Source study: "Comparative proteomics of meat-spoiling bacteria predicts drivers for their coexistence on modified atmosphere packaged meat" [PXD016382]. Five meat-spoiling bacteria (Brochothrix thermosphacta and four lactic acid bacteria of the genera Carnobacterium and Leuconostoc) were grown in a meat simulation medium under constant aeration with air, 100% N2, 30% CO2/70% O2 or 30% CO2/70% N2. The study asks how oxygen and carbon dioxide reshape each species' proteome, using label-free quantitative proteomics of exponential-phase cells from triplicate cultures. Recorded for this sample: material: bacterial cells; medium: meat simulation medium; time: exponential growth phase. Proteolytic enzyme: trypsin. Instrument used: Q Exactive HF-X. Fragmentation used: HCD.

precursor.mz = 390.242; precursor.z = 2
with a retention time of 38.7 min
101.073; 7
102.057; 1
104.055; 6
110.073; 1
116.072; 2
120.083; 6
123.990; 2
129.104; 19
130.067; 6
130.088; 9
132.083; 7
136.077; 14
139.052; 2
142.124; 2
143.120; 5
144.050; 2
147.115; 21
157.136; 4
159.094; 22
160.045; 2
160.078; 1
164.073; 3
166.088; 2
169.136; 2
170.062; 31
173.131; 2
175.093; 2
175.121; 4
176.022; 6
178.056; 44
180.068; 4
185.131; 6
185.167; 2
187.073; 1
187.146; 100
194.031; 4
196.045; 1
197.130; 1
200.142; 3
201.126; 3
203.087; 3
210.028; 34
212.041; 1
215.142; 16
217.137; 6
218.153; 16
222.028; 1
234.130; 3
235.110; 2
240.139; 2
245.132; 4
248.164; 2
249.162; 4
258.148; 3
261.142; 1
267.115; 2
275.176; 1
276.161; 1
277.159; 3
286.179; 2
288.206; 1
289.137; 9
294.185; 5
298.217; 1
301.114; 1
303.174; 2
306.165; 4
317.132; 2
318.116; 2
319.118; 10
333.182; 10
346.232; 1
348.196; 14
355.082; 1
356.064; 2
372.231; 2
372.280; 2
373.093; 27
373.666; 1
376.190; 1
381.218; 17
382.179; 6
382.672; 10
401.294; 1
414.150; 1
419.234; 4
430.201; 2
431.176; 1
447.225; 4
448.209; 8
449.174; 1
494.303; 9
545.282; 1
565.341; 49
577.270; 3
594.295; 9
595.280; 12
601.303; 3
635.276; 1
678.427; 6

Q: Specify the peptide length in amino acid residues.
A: The peptide is 7 residues long.

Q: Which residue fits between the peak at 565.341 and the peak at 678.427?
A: The two peaks differ by 113.086; this matches leucine or isoleucine (L/I), residue mass 113.084.

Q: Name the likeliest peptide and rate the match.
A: TLALYAK
Estimated confidence: very strong
Next best: -

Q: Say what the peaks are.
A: 187.146 is a2, 565.341 is y5, 147.115 is y1, 129.104 is y1-H2O, 381.218 is y3, 218.153 is y2, 215.142 is b2, 136.077 is Y immonium, 348.196 is internal ALY, 130.088 is y1-NH3, 494.303 is y4, 678.427 is y6, 419.234 is internal ALYA, 200.142 is y2-H2O, 201.126 is y2-NH3, 286.179 is b3, 197.130 is b2-H2O, 298.217 is internal LAL

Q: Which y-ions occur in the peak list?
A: y1, y2, y3, y4, y5 and y6.

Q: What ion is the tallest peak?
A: m/z 187.146 is due to a2, that is, the first 2 residues (TL), charge 1+, minus CO.

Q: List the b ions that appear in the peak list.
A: b2 and b3.